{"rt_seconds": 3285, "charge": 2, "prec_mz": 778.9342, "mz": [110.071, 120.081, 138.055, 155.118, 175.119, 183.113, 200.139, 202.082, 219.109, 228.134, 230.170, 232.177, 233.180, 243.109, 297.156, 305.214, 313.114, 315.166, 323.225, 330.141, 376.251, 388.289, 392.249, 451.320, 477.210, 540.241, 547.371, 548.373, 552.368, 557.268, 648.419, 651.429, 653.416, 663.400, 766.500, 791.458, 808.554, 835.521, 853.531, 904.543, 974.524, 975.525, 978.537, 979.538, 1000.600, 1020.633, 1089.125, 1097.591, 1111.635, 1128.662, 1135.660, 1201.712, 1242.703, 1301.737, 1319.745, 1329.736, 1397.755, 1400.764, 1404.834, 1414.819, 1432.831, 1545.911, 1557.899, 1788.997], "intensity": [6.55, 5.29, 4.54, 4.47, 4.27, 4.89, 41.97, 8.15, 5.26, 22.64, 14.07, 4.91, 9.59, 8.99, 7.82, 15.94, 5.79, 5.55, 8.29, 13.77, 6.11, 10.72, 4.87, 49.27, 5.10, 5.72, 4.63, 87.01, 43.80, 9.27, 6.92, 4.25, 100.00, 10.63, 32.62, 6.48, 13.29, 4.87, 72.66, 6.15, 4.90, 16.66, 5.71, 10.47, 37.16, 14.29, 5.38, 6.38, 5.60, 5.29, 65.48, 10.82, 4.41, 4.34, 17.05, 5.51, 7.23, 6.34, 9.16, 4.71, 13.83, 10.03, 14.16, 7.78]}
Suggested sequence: NISNQFSITTK(+304.21)
Probability correct: 0.99
Chemical formula: C62[13C]7H114N16[15N]2O22
Intensity explained: 52%
Bond coverage: 9 of 10
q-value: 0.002
Protein match: Secernin 3 (Scrn3, A0A0G2K189)
Species: Rattus norvegicus
Ions assigned: {"120.081": "immonium F", "200.139": "a2", "202.082": "int. SN", "228.134": "b2", "243.109": "int. NQ", "297.156": "b3-H2O", "305.214": "intact tag", "315.166": "b3", "330.141": "int. SNQ", "451.320": "y1", "477.210": "int. SNQF", "540.241": "b5-NH3", "552.368": "y2", "557.268": "b5", "653.416": "y3", "766.500": "y4", "835.521": "y5-H2O", "853.531": "y5", "1000.600": "y6", "1111.635": "y7-NH3", "1128.662": "y7", "1242.703": "y8", "1329.736": "y9"}

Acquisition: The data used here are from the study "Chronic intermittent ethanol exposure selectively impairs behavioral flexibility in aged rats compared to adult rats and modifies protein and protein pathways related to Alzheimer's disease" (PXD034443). The specimen is from Rattus norvegicus. Sample conditions: material: hippocampus; time: aged (70 weeks old at start); tmt mix: ethanol gavage and water gavage rats; fraction: 2. Digestion of the proteins employed trypsin. MS/MS acquired on Q Exactive HF.